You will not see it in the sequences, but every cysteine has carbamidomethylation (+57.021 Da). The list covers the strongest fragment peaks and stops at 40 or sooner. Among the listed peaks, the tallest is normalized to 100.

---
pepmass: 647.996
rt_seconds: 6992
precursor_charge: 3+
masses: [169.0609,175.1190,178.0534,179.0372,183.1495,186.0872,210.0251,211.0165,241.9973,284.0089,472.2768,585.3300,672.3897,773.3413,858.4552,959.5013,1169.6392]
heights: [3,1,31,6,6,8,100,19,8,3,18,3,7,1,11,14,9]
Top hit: GQSSVDQAPITGESLPVEK
Confidence: 90%
Lower-ranked matches: none found
PTMs: none
Formula: C82H136N22O32
Cleavages seen: 6 of 18
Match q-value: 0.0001
Protein: P-type Zn(2+) transporter (cadA-III, Q88CP1)
Taxon: Pseudomonas putida
Precursor neutral mass: 1940.966 Da
Order taken from the database: G1-Q2, S3-A8, P9-I10, G12-E13, S14-L15, P16-K19
Ions assigned:
169.0609	b2-NH3
186.0872	b2
472.2768	y4
672.3897	y6
773.3413	b8
858.4552	y8
959.5013	y9
1169.6392	y11

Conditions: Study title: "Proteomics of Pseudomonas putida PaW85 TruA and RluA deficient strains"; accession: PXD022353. The origin of the sample is Pseudomonas putida KT2440. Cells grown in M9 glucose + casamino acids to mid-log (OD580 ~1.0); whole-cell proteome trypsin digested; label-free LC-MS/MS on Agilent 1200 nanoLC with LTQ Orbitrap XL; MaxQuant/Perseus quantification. Recorded for this sample: strain: PaW85 (KT2440 isogenic); material: whole cells; genotype: truA deletion; medium: M9 glucose + casamino acids; time: mid-log phase. Proteins were proteolysed with trypsin. The instrument in this experiment was LTQ Orbitrap XL.